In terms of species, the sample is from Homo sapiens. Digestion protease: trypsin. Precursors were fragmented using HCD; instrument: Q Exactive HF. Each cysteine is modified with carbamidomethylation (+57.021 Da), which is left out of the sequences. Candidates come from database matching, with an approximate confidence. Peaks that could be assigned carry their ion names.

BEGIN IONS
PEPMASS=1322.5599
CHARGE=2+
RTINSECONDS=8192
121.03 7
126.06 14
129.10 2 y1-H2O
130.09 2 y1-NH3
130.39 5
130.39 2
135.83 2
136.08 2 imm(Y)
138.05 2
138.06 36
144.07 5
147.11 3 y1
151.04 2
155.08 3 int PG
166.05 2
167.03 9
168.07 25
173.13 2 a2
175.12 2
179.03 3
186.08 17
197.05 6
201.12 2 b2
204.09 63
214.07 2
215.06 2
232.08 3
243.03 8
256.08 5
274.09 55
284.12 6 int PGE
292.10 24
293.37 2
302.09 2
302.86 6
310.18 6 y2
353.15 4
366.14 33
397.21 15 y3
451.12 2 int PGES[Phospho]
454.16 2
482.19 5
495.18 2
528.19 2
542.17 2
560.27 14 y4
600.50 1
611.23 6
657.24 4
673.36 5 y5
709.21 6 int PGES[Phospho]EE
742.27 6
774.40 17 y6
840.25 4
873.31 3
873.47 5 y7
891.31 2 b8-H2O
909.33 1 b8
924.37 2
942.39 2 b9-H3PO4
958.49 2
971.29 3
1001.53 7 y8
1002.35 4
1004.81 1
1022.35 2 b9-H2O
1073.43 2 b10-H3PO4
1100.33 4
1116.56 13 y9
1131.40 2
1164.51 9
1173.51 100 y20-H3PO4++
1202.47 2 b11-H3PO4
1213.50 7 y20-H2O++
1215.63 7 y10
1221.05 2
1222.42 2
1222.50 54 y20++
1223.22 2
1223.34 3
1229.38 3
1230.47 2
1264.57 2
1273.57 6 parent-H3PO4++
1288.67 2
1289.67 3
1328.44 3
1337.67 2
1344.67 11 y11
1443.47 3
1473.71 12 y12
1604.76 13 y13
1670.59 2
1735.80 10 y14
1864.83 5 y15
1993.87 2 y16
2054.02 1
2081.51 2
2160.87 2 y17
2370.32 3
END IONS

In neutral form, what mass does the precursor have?
The value is 2643.105 Da, the product of (m/z − 1.00728) and 2.

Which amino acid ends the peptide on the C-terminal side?
It is lysine (K).

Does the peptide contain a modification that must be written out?
The answer is yes: phosphorylation on S6.

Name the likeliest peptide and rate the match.
SLPGES[Phospho]EEMMEEVDQVTLYSYK (confidence 99%)

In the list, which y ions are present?
y1, y2, y3, y4, y5, y6, y7, y8, y9, y10, y11, y12, y13, y14, y15, y16, y17 and y20.

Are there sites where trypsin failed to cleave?
No site was missed.

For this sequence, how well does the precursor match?
That is an error of +1.6 ppm, since the calculated m/z is 1322.5577.